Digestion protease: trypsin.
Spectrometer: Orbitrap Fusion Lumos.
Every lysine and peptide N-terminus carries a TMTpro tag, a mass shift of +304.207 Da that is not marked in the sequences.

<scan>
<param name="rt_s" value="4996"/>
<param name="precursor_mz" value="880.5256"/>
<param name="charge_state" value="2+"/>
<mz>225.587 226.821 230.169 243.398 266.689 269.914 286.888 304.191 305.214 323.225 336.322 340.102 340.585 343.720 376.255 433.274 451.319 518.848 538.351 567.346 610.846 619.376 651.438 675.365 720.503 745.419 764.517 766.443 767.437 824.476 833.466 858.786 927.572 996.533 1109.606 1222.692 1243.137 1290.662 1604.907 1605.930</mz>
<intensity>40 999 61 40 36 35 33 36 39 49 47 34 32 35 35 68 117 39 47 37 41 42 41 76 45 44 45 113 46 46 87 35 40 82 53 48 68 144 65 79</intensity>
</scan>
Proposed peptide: QSVVDYLISK [very high, 99%]
Mods: only the fixed ones | Calculated mass: 1759.0377 Da | Bond coverage: 7 of 9 | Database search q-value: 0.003
Matched peaks: 305.214 intact tag, 433.274 b1, 451.319 y1, 538.351 y2, 619.376 b3, 651.438 y3, 764.517 y4, 833.466 b5, 927.572 y5, 996.533 b6, 1109.606 b7, 1222.692 b8